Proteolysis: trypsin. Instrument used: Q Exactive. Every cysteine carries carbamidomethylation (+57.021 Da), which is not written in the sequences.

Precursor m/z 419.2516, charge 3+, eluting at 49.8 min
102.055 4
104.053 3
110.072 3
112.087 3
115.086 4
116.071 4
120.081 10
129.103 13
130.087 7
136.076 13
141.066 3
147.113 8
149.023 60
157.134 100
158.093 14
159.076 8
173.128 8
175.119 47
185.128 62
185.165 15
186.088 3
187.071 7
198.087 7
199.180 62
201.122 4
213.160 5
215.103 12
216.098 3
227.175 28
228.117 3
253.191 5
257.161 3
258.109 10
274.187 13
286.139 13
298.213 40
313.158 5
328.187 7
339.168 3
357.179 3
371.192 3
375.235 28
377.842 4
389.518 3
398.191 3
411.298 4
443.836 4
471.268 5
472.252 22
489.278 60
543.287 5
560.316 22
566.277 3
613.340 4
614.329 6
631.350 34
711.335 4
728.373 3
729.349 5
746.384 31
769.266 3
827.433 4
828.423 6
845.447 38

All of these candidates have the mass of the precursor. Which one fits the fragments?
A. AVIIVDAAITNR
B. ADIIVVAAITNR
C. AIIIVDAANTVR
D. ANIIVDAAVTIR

C, peptide AIIIVDAANTVR. b and y ions matched: 1 for A, 2 for B, 11 for C and 2 for D.

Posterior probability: 99%
Matched peaks:
112.09 immonium R-NH3
157.13 a2
158.09 y1-NH3
159.08 int. DA-CO
173.13 int. TV-CO
175.12 y1
185.13 b2
185.17 int. IV-CO
186.09 int. AN
187.07 int. DA
198.09 int. NT-H2O
199.18 int. II-CO
201.12 int. TV
213.16 int. IV
215.10 int. VD
216.10 int. NT
227.18 int. II
257.16 y2-NH3
258.11 int. DAA
274.19 y2
286.14 int. VDA
298.21 b3
328.19 int. IVD
357.18 int. VDAA
375.24 y3
411.30 b4
471.27 y4-H2O
472.25 y4-NH3
489.28 y4
543.29 y5-NH3
560.32 y5
613.34 y6-H2O
614.33 y6-NH3
631.35 y6
728.37 y7-H2O
729.35 y7-NH3
746.38 y7
827.43 y8-H2O
828.42 y8-NH3
845.45 y8